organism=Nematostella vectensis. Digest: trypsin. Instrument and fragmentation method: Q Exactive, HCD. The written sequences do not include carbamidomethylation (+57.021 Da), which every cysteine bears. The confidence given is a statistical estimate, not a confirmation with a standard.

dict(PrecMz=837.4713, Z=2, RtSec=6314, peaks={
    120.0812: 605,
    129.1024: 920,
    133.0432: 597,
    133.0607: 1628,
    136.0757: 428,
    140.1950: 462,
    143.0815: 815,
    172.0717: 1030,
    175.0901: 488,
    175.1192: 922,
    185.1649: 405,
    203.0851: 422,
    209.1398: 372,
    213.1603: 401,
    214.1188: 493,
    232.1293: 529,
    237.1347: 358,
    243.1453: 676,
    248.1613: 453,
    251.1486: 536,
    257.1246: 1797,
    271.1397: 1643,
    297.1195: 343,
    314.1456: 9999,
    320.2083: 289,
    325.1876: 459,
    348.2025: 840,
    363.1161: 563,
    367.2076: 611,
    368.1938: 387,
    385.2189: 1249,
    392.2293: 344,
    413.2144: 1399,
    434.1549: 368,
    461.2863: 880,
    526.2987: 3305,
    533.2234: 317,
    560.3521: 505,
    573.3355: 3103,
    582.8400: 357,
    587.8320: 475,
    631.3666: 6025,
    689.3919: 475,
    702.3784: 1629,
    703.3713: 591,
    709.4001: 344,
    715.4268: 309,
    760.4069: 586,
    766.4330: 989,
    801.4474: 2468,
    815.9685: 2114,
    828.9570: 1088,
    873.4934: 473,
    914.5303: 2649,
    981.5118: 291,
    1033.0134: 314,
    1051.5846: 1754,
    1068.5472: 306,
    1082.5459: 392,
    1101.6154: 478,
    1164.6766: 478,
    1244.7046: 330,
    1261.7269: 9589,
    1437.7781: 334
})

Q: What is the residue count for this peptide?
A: It has 15 residues.

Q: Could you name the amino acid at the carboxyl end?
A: It is arginine (R).

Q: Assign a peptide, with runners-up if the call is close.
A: {"(+43.01)-VNGVPLHLVEPSTLR": 0.85}

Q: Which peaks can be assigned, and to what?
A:
- 314.1456: b3
- 1261.7269: y11
- 631.3666: y11++
- 526.2987: y9++
- 573.3355: y5
- 914.5303: y8
- 801.4474: y7
- 257.1246: b2
- 1051.5846: y9
- 271.1397: internal NGV
- 702.3784: y6
- 413.2144: b4
- 385.2189: a4
- 828.9570: parent-NH3++
- 172.0717: internal NG
- 766.4330: y14++
- 175.1192: y1
- 461.2863: internal PLHL
- 348.2025: internal PLH
- 143.0815: b1
- 760.4069: b7
- 251.1486: internal LH
- 560.3521: internal PLHLV
- 1164.6766: y10
- 1101.6154: b10
- 873.4934: b8
- 185.1649: internal LV-CO
- 213.1603: internal LV
- 368.1938: internal NGVP
- 582.8400: y10++
- 297.1195: b3-NH3
- 1244.7046: y11-NH3

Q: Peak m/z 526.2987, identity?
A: It is y9++ at m/z 526.2987: the last 9 residues (HLVEPSTLR), charge 2+.

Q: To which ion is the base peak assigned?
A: That's b3 at m/z 314.1456, in other words the first 3 residues (VNG), charge 1+.

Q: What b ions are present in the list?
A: b1, b2, b3, b4, b7, b8 and b10.